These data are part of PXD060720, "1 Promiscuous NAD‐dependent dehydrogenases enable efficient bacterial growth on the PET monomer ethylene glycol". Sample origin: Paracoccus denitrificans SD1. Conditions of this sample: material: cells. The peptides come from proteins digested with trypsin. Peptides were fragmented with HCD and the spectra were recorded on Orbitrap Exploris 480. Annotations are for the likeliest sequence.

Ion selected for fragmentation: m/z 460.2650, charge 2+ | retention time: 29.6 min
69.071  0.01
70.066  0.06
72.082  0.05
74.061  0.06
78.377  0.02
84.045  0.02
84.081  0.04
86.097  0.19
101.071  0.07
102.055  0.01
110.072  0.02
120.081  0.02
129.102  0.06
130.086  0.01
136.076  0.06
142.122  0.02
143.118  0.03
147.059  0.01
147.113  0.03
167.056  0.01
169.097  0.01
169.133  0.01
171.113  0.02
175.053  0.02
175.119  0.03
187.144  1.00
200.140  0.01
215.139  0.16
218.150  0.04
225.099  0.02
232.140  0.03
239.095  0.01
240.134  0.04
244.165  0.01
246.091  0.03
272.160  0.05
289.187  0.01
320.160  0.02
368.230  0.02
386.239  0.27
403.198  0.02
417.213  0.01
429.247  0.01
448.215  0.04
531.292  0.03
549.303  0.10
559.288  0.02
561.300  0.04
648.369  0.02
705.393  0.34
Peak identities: 147.11 is y1 +K | 218.15 is y2 +A | 289.19 is y3 +A | 386.24 is y4 +P | 549.30 is y5 +Y | 648.37 is y6 +V | 705.39 is y7 +G | 215.14 is b2 +TL | 272.16 is b3 +G | 129.10 is y1-H2O | 130.09 is y1-NH3 | 200.14 is y2-H2O | 368.23 is y4-H2O | 74.06 is a1 | 187.14 is a2 | 244.17 is a3 | 143.12 is int LG-CO | 169.10 is int PA | 171.11 is int LG | 240.13 is int PAA | 320.16 is int GVY | 403.20 is int YPAA | 417.21 is int GVYP | 70.07 is immonium P | 72.08 is immonium V | 84.08 is immonium K-NH3 | 86.10 is immonium L/I | 136.08 is immonium Y
Top hit: TLGVYPAAK
Reliability: firm
PTMs: none
Molecular formula: C43H70N10O12
Matched intensity: 85%
Bond coverage: 7 of 8
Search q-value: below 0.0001
Source protein: 3-hydroxyacyl-CoA dehydrogenase (Pden_2871, A1B611)
Position in protein: 251-259
Taxon: Paracoccus denitrificans
Order not fixed by the main ion series: T1-L2